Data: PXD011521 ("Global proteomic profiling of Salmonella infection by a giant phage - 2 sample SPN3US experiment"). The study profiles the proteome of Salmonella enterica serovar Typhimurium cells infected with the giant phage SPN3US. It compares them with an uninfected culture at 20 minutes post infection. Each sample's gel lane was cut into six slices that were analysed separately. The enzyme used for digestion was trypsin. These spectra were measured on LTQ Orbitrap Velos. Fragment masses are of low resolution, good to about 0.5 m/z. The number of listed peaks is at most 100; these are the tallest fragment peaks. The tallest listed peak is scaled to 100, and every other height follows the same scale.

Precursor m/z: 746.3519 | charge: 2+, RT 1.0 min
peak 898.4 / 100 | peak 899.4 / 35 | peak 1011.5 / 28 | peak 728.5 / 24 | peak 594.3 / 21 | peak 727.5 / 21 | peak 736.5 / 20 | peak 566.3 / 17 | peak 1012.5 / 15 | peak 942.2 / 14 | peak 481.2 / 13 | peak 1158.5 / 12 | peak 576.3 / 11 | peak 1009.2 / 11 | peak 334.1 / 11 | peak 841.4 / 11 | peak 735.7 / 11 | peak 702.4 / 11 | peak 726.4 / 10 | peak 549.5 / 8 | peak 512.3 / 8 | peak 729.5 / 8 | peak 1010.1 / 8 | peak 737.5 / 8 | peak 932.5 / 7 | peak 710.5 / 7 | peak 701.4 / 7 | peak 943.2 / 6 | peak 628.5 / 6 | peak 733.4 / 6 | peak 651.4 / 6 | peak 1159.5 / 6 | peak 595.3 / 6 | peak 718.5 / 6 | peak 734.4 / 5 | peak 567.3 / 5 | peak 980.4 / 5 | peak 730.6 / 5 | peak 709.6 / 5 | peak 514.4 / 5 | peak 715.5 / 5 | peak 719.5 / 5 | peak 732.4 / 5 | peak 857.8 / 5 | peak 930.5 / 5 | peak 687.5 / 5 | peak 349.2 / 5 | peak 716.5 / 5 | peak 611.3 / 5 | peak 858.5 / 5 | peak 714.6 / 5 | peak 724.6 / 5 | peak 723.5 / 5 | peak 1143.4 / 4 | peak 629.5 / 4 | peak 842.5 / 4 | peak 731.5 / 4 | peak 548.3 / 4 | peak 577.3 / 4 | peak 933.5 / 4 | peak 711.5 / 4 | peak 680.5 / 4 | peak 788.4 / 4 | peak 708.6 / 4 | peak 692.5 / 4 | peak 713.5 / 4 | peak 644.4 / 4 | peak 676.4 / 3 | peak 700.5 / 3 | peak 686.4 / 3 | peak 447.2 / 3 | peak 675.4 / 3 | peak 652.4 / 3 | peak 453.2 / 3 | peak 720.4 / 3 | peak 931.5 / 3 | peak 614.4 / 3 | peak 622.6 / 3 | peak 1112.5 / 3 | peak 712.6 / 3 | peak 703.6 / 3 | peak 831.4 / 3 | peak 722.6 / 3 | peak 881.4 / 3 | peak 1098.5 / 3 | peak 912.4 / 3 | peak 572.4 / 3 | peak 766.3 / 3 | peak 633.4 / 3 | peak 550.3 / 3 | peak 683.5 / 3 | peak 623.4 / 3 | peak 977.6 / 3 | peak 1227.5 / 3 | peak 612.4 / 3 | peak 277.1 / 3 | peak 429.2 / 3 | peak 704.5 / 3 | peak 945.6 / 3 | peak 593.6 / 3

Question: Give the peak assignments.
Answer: 349.2 -> y3 +TTK; 512.3 -> y4 +Y; 611.3 -> y5 +V; 726.4 -> y6 +D; 841.4 -> y7 +D; 898.4 -> y8 +G; 1011.5 -> y9 +I; 1158.5 -> y10 +F; 334.1 -> b3 +FGE; 481.2 -> b4 +F; 594.3 -> b5 +I; 766.3 -> b7 +GD; 980.4 -> b9 +DV; 1143.4 -> b10 +Y; 576.3 -> b5-H2O; 633.4 -> b6-H2O; 453.2 -> a4; 566.3 -> a5; 577.3 -> b5-H2O iso1; 595.3 -> b5 iso1; 842.5 -> y7 iso1; 899.4 -> y8 iso1; 1012.5 -> y9 iso1; 1159.5 -> y10 iso1

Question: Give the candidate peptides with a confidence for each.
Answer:
* FGEFIGDDVYTTK (confidence 99%)

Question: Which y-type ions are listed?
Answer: y3, y4, y5, y6, y7, y8, y9 and y10.

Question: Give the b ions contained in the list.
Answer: b3, b4, b5, b7, b9 and b10.